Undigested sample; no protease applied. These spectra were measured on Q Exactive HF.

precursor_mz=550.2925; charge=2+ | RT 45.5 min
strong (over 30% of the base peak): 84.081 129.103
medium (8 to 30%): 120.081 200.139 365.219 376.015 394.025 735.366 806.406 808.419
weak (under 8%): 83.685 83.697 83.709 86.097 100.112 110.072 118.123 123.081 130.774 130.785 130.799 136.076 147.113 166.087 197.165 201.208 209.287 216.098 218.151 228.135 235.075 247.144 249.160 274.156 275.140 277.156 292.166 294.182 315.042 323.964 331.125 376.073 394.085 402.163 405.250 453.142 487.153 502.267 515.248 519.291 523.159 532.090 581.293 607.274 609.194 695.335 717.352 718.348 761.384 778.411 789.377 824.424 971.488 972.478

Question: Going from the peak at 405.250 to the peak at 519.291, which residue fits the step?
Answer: Difference 114.041, in line with asparagine (N) (residue mass 114.043).

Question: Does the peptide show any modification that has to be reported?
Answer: No, none.

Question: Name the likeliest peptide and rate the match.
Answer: KYINTDAKF
Confidence: high

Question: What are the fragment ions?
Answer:
84.081	imm. K-NH3
86.097	imm. L/I
120.081	imm. F
136.076	imm. Y
166.087	y1
274.156	b2-H2O
275.140	b2-NH3
277.156	y2-NH3
292.166	b2
294.182	y2
331.125	int(NTD)
365.219	y3
402.163	int(NTDA)
405.250	b3
502.267	b4-NH3
519.291	b4
581.293	y5
695.335	y6
717.352	b6-H2O
718.348	b6-NH3
735.366	b6
778.411	a7
789.377	b7-NH3
806.406	b7
808.419	y7
971.488	y8

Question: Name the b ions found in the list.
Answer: b2, b3, b4, b6 and b7.

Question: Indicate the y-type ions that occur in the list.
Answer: y1, y2, y3, y5, y6, y7 and y8.

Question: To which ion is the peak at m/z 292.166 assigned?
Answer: m/z 292.166 represents b2, namely the first 2 residues (KY), charge 1+.